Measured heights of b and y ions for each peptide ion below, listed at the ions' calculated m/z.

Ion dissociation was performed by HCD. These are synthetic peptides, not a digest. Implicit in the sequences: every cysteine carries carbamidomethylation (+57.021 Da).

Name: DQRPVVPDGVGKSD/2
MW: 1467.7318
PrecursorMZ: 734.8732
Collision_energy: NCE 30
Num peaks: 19
221.077 5 y2
244.093 4 b2
349.172 24 y3
400.194 25 b3
406.193 40 y4
532.280 5 b10(2+)
562.283 35 y6
596.315 9 b5
613.330 7 y12(2+)
668.354 60 b13(2+)
677.360 100 y13(2+)
695.383 95 b6
774.363 74 y8
792.436 13 b7
873.431 6 y9
907.463 44 b8
964.485 20 b9
1063.553 62 b10
1120.575 41 b11

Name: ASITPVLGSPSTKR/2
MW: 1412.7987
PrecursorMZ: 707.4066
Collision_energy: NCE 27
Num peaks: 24
159.076 2 b2
175.119 4 y1
272.160 12 b3
303.214 1 y2
373.208 41 b4
423.246 3 y8(2+)
470.261 3 b5
472.780 2 y9(2+)
521.306 100 y10(2+)
569.329 6 b6
571.830 44 y11(2+)
588.346 10 y5
628.372 10 y12(2+)
671.888 4 y13(2+)
675.378 8 y6
682.413 6 b7
732.400 43 y7
739.435 2 b8
826.467 1 b9
845.484 21 y8
944.552 7 y9
1041.605 96 y10
1142.653 10 y11
1255.737 1 y12

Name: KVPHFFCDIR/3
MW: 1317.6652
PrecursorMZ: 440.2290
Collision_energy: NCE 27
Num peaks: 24
175.119 7 y1
228.171 4 b2
231.645 7 b4(2+)
282.134 1 y4(2+)
288.203 100 y2
305.179 4 b5(2+)
325.223 1 b3
355.668 3 y5(2+)
378.713 2 b6(2+)
403.230 6 y3
429.202 6 y6(2+)
458.729 1 b7(2+)
462.282 15 b4
497.732 35 y7(2+)
516.242 9 b8(2+)
546.258 62 y8(2+)
563.261 28 y4
595.792 11 y9(2+)
609.351 2 b5
710.329 28 y5
756.419 1 b6
857.397 24 y6
994.456 3 y7
1031.477 1 b8

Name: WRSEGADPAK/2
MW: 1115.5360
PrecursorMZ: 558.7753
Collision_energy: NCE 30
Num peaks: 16
147.113 17 y1
218.150 7 y2
315.203 72 y3
343.188 2 b2
401.678 3 b7(2+)
430.220 1 b3
430.230 1 y4
450.204 2 b8(2+)
485.723 1 b9(2+)
616.284 1 b5
687.321 2 b6
687.331 2 y7
774.363 2 y8
802.348 100 b7
899.401 1 b8
970.438 12 b9

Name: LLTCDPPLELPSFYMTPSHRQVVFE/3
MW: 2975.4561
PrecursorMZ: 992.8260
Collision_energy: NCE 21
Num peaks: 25
227.175 10 b2
295.129 1 y2
328.223 8 b3
488.254 4 b4
549.788 1 y9(2+)
600.312 1 y10(2+)
603.281 41 b5
700.333 4 b6
777.425 1 y6
910.470 1 b8
912.941 6 y15(2+)
969.483 8 y16(2+)
1034.004 4 y17(2+)
1039.513 3 b9
1090.546 1 y18(2+)
1098.569 3 y9
1139.072 12 y19(2+)
1152.597 2 b10
1178.577 2 b20(2+)
1187.599 100 y20(2+)
1199.617 1 y10
1245.112 17 y21(2+)
1292.140 1 b22(2+)
1325.127 9 y22(2+)
1375.651 10 y23(2+)

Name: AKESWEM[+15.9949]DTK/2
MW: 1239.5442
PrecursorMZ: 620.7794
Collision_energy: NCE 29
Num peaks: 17
147.113 10 y1
200.139 57 b2
248.160 63 y2
329.182 28 b3
363.187 7 y3
416.214 6 b4
510.223 13 y4
585.261 33 y9(2+)
602.293 5 b5
639.265 19 y5
731.336 5 b6
825.345 20 y6
878.371 2 b7
912.377 59 y7
993.398 31 b8
1041.419 100 y8
1094.446 4 b9

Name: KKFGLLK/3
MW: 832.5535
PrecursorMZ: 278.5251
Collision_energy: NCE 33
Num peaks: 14
129.102 100 b2(2+)
130.602 2 y2(2+)
147.113 84 y1
187.144 2 y3(2+)
231.147 5 b4(2+)
257.197 2 b2
260.197 51 y2
344.231 3 b6(2+)
353.237 1 y6(2+)
373.281 4 y3
430.302 9 y4
461.287 1 b4
574.371 1 b5
577.371 8 y5

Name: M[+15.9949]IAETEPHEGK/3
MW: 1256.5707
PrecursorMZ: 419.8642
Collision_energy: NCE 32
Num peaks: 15
147.113 20 y1
204.134 19 y2
235.622 6 y4(2+)
261.127 10 b2
284.148 55 y5(2+)
332.164 6 b3
333.177 23 y3
399.193 7 y7(2+)
470.236 46 y4
499.233 6 y9(2+)
567.289 100 y5
696.331 7 y6
797.379 29 y7
926.421 5 y8
997.458 3 y9

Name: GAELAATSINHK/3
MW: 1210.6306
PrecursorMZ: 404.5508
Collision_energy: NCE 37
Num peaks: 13
129.066 100 b2
147.113 53 y1
258.108 22 b3
284.172 76 y2
299.669 15 y5(2+)
350.193 29 y6(2+)
385.711 13 y7(2+)
398.215 63 y3
511.299 30 y4
598.331 71 y5
699.378 60 y6
770.416 25 y7
841.453 22 y8

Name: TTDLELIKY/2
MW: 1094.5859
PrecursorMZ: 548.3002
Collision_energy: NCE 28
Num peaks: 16
182.081 16 y1
203.103 42 b2
310.176 54 y2
318.130 23 b3
389.739 2 y6(2+)
423.260 14 y3
431.214 8 b4
497.776 3 y8(2+)
536.344 16 y4
560.256 11 b5
665.387 25 y5
673.340 19 b6
778.471 24 y6
786.424 7 b7
893.498 100 y7
994.546 17 y8

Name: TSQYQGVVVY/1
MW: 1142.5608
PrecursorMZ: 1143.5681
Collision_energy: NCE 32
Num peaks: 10
189.087 13 b2
281.150 11 y2
317.146 92 b3
480.209 100 b4
608.267 41 b5
664.366 7 y6
665.289 76 b6
764.357 98 b7
863.426 47 b8
962.494 6 b9

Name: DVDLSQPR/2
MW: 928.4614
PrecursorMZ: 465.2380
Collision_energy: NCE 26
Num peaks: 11
175.119 1 y1
215.103 22 b2
272.172 9 y2
300.677 1 y5(2+)
330.130 21 b3
400.230 5 y3
443.214 2 b4
487.262 36 y4
530.246 1 b5
600.346 22 y5
715.373 100 y6

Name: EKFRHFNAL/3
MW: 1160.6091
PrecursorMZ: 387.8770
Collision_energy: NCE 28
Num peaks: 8
132.102 100 y1
203.139 19 y2
349.690 5 b5(2+)
379.209 13 y6(2+)
423.224 26 b6(2+)
480.246 91 b7(2+)
515.765 56 b8(2+)
698.373 10 b5